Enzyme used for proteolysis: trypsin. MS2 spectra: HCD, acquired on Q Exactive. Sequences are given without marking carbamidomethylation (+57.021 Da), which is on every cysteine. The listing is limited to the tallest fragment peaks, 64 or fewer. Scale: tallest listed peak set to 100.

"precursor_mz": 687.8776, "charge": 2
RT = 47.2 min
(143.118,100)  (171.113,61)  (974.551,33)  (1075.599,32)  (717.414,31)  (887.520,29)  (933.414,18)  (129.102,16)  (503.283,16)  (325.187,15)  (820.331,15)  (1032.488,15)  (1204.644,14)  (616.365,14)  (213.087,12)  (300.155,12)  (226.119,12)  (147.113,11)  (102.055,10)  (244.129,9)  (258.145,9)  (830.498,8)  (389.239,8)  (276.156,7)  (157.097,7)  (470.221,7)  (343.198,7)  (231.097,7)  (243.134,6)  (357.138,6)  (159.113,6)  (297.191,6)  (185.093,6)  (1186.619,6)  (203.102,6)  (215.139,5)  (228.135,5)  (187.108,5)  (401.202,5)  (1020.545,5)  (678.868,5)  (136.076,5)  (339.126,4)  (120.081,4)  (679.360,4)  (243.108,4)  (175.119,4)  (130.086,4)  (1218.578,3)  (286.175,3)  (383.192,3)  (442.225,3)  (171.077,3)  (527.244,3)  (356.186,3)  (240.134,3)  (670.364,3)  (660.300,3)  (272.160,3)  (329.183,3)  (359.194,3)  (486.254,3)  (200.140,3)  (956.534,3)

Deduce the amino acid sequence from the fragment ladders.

Precursor m/z 687.8776, charge 2+, neutral mass 1373.741 Da.

y ions in order from the C-terminus, measured from water plus a proton (19.018):
y1 147.113: +128.095 = K
y2 276.156: +129.043 = E
y3 389.239: +113.083 = L/I
y4 503.283: +114.044 = N
y5 616.365: +113.082 = L/I
y6 717.414: +101.049 = T
y7 830.498: +113.084 = L/I
y8 887.520: +57.022 = G
y9 974.551: +87.031 = S
y10 1075.599: +101.048 = T
y11 1204.644: +129.045 = E
MH+ - last y ion: 170.10 = maybe A + V, or G + L/I; order not shown

Series: b; read from: N-terminus; start: a proton (1.007):
b2 171.113: +170.106 = maybe A + V, or G + L/I; order not shown
b3 300.155: +129.042 = E
b4 401.202: +101.047 = T

These steps get as far as [170.106]ETSGLTLNLEK, leaving the gaps open. L is written for L/I.

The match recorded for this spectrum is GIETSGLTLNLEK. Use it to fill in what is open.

GI accounts for the 170.106 gap (calc. 170.106).
Calculated mass 1373.740 Da; observed 1373.741 Da.

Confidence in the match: 99%
Matched peaks: 102.055 is Imm-E, 129.102 is y1-H2O, 130.086 is y1-NH3, 143.118 is a2, 147.113 is y1, 171.113 is b2, 200.140 is internal-LN-CO, 203.102 is internal-ET-CO, 213.087 is internal-ET-H2O, 215.139 is internal-LT, 228.135 is internal-LN, 231.097 is internal-ET, 243.134 is internal-IE, 258.145 is y2-H2O, 272.160 is a3, 276.156 is y2, 300.155 is b3, 329.183 is internal-TLN, 359.194 is internal-TSGL, 383.192 is b4-H2O, 389.239 is y3, 401.202 is b4, 470.221 is b5-H2O, 486.254 is y4-NH3, 503.283 is y4, 527.244 is b6-H2O, 616.365 is y5, 678.868 is precursor-H2O++, 679.360 is precursor-NH3++, 717.414 is y6, 830.498 is y7, 887.520 is y8, 956.534 is y9-H2O, 974.551 is y9, 1075.599 is y10, 1204.644 is y11